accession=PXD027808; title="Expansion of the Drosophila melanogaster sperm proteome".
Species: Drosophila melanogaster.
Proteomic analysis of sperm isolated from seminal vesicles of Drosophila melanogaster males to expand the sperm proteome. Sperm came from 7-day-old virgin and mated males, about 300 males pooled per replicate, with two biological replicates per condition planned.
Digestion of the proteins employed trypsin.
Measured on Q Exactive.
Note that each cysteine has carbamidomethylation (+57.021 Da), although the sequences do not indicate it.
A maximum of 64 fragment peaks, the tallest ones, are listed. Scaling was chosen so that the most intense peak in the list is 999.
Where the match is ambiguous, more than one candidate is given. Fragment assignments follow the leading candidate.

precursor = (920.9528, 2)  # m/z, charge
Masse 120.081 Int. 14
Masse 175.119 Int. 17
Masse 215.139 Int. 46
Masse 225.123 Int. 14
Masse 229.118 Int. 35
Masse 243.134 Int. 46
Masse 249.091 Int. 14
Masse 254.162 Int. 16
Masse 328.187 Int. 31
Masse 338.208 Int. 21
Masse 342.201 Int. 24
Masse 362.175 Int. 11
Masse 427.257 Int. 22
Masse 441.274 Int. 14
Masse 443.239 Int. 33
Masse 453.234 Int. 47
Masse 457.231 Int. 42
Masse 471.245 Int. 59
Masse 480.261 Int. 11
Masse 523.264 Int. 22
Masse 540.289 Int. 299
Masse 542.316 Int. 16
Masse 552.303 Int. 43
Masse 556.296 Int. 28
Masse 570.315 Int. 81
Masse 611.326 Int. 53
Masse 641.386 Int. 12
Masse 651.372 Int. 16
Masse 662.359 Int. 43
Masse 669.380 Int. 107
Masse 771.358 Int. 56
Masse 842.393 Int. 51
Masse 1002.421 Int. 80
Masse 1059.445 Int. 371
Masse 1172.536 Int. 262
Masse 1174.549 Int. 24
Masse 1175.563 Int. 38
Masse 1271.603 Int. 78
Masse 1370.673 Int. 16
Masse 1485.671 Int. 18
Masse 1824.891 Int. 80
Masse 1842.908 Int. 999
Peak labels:
  175.119 y1
  443.239 y5
  540.289 y6
  611.326 y7
  771.358 y8
  842.393 y9
  1002.421 y10
  1059.445 y11
  1172.536 y12
  1271.603 y13
  1370.673 y14
  243.134 b2
  471.245 b4
  570.315 b5
  669.380 b6
  523.264 y6-NH3
  225.123 b2-H2O
  338.208 b3-H2O
  453.234 b4-H2O
  552.303 b5-H2O
  651.372 b6-H2O
  215.139 a2
  542.316 a5
  641.386 a6
  229.118 int LD
  328.187 int LDV
  342.201 int ILD
  427.257 int LDVV
  441.274 int ILDV
Possible sequences:
#1 EILDVVLGCACAPPGGGR (prob. 0.99)
Formula: C77H129N23O25S2
Calculated monoisotopic mass: 1839.8971 Da
Explained intensity: 60%
Backbone bonds with an ion: 12 of 17
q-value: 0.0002
Species: Drosophila melanogaster
Order not fixed by the main ion series: E1-I2, L3-D4, P14-G17